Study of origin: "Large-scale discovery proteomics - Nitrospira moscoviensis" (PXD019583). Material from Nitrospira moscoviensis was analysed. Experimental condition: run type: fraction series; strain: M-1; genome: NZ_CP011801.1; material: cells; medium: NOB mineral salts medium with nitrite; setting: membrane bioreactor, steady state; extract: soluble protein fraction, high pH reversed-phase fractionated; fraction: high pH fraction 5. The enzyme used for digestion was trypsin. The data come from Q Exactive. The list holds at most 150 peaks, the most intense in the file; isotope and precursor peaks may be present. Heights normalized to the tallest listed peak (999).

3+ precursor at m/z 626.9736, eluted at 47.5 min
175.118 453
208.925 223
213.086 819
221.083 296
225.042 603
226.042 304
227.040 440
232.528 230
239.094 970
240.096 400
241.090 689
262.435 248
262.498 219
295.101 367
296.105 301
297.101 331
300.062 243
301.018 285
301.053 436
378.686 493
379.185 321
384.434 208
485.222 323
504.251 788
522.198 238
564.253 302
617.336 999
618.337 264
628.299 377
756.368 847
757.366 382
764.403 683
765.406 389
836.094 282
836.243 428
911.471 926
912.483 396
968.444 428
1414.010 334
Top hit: RKDGSPDPDFFLNQSR - fairly confident
Theoretical neutral mass: 1877.9020 Da
Matched intensity: 40%
Bonds covered: 6 of 15
Taxon: Nitrospira moscoviensis
Residues whose order the peaks leave open: R1-D7, P8-D9, N13-S15
Fragment matches: y1 at 175.118 | b7++ at 378.686 | b7++ M+1 at 379.185 | y4 at 504.251 | y5 at 617.336 | y5 M+1 at 618.337 | b7 at 756.368 | b7 M+1 at 757.366 | y6 at 764.403 | y6 M+1 at 765.406 | y7 at 911.471 | b9 at 968.444